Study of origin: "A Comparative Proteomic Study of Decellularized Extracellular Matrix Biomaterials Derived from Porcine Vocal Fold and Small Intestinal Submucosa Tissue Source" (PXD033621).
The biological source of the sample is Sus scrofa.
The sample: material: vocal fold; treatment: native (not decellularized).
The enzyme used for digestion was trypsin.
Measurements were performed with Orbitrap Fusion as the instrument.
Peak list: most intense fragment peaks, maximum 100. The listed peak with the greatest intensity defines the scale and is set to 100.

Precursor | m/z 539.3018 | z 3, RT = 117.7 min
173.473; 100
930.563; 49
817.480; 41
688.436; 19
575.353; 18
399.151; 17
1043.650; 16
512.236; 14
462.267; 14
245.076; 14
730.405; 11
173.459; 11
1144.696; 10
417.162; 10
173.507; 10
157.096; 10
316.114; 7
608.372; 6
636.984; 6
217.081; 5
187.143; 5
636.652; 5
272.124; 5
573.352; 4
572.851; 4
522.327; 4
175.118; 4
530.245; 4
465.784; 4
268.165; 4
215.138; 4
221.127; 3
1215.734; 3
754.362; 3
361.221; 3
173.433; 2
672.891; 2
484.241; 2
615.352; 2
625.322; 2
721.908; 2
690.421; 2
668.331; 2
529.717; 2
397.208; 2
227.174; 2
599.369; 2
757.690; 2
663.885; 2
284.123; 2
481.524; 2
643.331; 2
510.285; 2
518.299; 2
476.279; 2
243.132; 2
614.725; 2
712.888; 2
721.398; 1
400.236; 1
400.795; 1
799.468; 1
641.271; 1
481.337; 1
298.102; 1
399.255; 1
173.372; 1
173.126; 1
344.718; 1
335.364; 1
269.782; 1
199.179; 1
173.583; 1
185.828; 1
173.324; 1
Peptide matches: {"GVDEATIIEILTK(cm)R": 0.75, "something unlisted": 0.25}
Neutral mass: 1614.884 Da
Assigned peaks:
y1	175.118
y2	361.221
y3	462.267
y4	575.353
y5	688.436
y5^2+	344.718
y6	817.480
y7	930.563
y7^2+	465.784
y8	1043.650
y8^2+	522.327
y9	1144.696
y9^2+	572.851
y10	1215.734
y10^2+	608.372
y11^2+	672.891
y12^2+	730.405
b2	157.096
b3	272.124
b13^2+	721.398
y6-H2O	799.468
y6-H2O^2+	400.236
y10-H2O^2+	599.369
y11-H2O^2+	663.885
b7-H2O	668.331
b13-NH3^2+	712.888
int(TI-CO)	187.143
int(II-CO)	199.179
int(TI)	215.138
int(DE-CO)	217.081
int(II)	227.174
int(IE)	243.132
int(DE)	245.076
int(DEA-H2O)	298.102
int(DEA)	316.114
int(DEAT)	417.162
y9^2+ M+1	573.352